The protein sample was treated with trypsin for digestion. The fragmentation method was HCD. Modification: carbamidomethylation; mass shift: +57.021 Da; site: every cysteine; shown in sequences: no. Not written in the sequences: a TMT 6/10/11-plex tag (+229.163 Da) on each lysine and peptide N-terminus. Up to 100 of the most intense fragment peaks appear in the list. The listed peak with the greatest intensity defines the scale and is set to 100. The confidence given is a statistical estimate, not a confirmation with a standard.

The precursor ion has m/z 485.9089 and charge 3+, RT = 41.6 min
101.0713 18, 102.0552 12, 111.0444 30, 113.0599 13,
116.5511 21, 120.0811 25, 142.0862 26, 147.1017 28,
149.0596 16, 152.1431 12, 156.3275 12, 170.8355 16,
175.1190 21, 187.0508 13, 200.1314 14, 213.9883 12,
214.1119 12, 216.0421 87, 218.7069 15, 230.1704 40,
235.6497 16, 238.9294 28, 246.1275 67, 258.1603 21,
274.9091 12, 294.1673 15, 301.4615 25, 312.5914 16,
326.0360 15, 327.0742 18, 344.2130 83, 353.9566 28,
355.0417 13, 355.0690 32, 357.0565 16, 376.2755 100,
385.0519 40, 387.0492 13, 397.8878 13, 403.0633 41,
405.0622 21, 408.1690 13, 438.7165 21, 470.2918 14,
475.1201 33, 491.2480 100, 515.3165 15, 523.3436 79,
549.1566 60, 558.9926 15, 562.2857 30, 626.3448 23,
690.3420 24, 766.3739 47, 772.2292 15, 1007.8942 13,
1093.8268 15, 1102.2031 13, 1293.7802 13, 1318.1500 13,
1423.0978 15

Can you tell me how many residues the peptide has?
Number of residues: 7.

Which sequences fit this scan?
NM[Oxidation]AQY[Phospho]FK
Posterior probability: 0.99

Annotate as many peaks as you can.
{"101.0713": "imm. Q", "120.0811": "imm. F", "216.0421": "imm. Y(ph)", "230.1704": "tag ion", "344.2130": "b1", "376.2755": "y1", "491.2480": "b2", "523.3436": "y2", "562.2857": "b3", "626.3448": "b4-CH4SO", "690.3420": "b4", "766.3739": "y3"}

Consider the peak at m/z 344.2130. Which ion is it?
m/z 344.2130 = b1; the first residue (N), charge 1+.

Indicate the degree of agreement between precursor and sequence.
m/z (calc) = 485.9084; error = +1.0 ppm.

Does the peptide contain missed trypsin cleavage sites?
Zero.